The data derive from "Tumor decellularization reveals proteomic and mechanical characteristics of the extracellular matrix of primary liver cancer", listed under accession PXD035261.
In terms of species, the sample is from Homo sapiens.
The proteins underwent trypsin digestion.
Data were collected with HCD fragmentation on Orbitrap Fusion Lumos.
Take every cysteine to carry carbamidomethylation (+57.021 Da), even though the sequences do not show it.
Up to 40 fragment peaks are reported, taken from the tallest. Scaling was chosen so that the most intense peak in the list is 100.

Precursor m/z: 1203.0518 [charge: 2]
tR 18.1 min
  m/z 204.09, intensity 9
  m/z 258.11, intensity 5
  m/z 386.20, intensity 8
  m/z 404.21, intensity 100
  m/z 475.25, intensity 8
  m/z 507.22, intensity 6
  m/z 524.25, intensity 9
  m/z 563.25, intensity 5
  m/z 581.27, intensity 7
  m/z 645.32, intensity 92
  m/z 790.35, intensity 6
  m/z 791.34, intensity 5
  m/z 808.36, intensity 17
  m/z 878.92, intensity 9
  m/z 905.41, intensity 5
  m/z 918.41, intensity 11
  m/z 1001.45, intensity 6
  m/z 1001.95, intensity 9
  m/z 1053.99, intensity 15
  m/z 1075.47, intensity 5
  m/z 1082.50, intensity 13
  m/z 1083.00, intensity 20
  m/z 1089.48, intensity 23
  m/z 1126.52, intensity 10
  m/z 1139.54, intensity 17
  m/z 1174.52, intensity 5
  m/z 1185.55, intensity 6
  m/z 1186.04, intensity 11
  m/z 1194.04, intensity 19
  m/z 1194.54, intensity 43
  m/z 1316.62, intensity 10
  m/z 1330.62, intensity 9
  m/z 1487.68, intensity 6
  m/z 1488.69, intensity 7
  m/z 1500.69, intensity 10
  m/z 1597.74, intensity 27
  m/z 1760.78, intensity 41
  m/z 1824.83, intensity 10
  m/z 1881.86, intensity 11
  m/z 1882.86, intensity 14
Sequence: GPSGPQGP[+15.9949]GGPP[+15.9949]GP[+15.9949]KGNSGEP[+15.9949]GAP[+15.9949]GSK - 70%; or another sequence or form - 30%
Neutral mass: 2404.089 Da
Peak labels: 404.21 y(4) | 475.25 y(5) | 645.32 y(7) | 918.41 y(10) | 1089.48 y(12) | 1330.62 y(14) | 1500.69 y(16) | 1597.74 y(17) | 1824.83 y(20) | 1881.86 y(21) | 1053.99 y(23)²⁺ | 1082.50 y(24)²⁺ | 524.25 b(6) | 581.27 b(7) | 808.36 b(10) | 905.41 b(11) | 1075.47 b(13) | 1316.62 b(15) | 1487.68 b(17) | 1760.78 b(20) | 1001.45 b(23)²⁺ | 386.20 y(4)-H2O | 507.22 b(6)-NH3 | 563.25 b(7)-H2O | 790.35 b(10)-H2O | 1194.04 precursor-H2O²⁺ | 1194.54 precursor-NH3²⁺ | 258.11 internal-P[+15.9949]GS | 1001.95 b(23)²⁺+i | 1083.00 y(24)²⁺+i | 1488.69 b(17)+i | 1882.86 y(21)+i